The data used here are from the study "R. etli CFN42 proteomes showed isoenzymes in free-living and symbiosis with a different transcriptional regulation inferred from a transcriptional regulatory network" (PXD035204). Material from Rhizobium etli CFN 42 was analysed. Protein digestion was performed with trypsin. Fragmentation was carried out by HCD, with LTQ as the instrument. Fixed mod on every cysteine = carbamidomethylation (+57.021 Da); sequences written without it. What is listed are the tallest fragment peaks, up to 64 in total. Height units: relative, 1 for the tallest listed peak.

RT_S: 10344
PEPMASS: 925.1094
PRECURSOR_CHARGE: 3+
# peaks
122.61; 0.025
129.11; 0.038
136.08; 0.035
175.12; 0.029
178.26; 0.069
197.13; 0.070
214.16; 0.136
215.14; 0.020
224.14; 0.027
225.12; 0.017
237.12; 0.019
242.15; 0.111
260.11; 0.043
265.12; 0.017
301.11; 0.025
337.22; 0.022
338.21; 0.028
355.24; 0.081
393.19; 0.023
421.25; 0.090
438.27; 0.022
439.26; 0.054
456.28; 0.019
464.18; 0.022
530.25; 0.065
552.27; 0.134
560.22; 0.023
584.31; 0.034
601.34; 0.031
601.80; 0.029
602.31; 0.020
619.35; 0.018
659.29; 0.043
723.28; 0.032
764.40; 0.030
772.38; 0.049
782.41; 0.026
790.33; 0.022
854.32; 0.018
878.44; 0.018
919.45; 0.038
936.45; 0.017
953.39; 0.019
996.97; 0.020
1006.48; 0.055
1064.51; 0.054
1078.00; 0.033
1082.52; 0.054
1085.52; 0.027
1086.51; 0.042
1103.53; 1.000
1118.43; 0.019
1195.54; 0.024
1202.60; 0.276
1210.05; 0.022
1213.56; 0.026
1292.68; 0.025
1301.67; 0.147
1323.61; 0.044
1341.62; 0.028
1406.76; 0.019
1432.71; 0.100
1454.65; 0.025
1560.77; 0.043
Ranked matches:
- QLITYYGDQMQMVVPSFLEHSMR	almost certain
Modified residues: none
Elemental formula: C123H189N31O36S3
Precursor mass error: -0.4 ppm
Explained intensity: 87%
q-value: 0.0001
Source protein: Carbon flux regulator protein (aniA, Q2K325)
Taxon: Rhizobium etli
Measured neutral mass: 2772.306 Da
Residues the ladder does not order: Q1-L2, G7-Q9, S21-M22
Peak identities: {"y1": 175.12, "y3": 393.19, "y4": 530.25, "y5": 659.29, "y6": 772.38, "y7": 919.45, "y8": 1006.48, "y9": 1103.53, "y9^2": 552.27, "y10": 1202.60, "y10^2": 601.80, "y11": 1301.67, "y12": 1432.71, "y13": 1560.77, "y18^2": 1078.00, "y20^2": 1210.05, "b2": 242.15, "b3": 355.24, "b4": 456.28, "b5": 619.35, "b6": 782.41, "b9": 1082.52, "b10": 1213.56, "b11": 1341.62, "y9-H2O": 1085.52, "y9-NH3": 1086.51, "b2-H2O": 224.14, "b2-NH3": 225.12, "b3-H2O": 337.22, "b3-NH3": 338.21, "b4-H2O": 438.27, "b4-NH3": 439.26, "b5-H2O": 601.34, "b6-H2O": 764.40, "b8-H2O": 936.45, "b9-H2O": 1064.51, "b10-H2O": 1195.54, "b11-H2O": 1323.61, "b12-H2O": 1454.65, "a2": 214.16, "internal VP": 197.13, "internal IT": 215.14, "internal TY-CO": 237.12, "internal QM": 260.11, "internal TY": 265.12, "internal GDQ": 301.11, "internal YGDQ": 464.18, "imm(Y)": 136.08}